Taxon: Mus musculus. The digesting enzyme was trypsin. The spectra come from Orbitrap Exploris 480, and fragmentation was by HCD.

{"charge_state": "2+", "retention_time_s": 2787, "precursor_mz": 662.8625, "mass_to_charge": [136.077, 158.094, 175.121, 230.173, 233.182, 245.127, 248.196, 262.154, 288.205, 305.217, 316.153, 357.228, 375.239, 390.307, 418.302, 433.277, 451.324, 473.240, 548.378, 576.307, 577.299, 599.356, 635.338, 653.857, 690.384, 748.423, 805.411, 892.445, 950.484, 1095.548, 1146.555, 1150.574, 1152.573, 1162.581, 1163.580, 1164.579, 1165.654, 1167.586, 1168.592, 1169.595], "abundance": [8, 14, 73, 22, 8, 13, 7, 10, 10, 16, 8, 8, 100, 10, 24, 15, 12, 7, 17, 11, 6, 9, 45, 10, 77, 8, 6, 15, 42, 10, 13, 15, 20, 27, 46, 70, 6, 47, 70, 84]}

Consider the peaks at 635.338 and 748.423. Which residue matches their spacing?
The residue mass of leucine or isoleucine (L/I) is 113.084, which matches the gap of 113.085.

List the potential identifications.
[TMTpro]-QSDLSDLSR
Posterior probability: 99%

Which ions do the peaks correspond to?
175.121,y1
262.154,y2
375.239,y3
577.299,y5
690.384,y6
805.411,y7
892.445,y8
433.277,b1
635.338,b3
748.423,b4
950.484,b6
158.094,y1-NH3
245.127,y2-NH3
357.228,y3-H2O
473.240,y4-NH3
653.857,precursor-H2O^2
316.153,internal-SDL
305.217,cleaved tag

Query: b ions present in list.
b1, b3, b4 and b6.

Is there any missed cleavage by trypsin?
It has none.